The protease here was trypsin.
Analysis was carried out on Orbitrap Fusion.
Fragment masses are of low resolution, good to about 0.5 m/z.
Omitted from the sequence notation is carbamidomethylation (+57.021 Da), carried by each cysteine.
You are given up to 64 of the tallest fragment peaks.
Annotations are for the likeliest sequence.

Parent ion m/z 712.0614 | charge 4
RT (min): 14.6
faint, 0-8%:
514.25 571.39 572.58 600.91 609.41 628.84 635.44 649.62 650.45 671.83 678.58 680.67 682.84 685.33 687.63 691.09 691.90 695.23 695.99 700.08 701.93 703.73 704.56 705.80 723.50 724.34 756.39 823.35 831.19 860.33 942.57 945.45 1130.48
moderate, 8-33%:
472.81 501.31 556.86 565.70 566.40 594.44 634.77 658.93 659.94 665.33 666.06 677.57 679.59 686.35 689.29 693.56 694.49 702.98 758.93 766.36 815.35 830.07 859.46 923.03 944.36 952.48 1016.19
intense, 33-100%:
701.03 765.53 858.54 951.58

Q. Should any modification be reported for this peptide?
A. No, none to report.

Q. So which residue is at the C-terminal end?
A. Lysine, i.e. K.

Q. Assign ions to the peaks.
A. y11^2 (665.33), y12^2 (701.03), y13^2 (765.53), y14^2 (830.07), y15^2 (858.54), y16^2 (923.03), y17^2 (951.58), y17^3 (634.77), y18^2 (1016.19), b4 (514.25), b5 (571.39), b6 (686.35), b7 (815.35), b8 (944.36), b8^2 (472.81), b9^2 (501.31), b10 (1130.48), b10^2 (565.70), b11^2 (594.44), b12^2 (658.93), b13^2 (723.50), b14^2 (758.93), b15^2 (823.35)

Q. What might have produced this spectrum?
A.
1. VREEGDEEGEGEEAEDEEQRGPELK, probability 0.99

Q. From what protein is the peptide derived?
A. Transcription elongation factor SPT6 (SUPT6H, A0A9L0RLX3), residues 492 to 516.

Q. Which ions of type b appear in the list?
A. b4, b5, b6, b7, b8, b9, b10, b11, b12, b13, b14 and b15.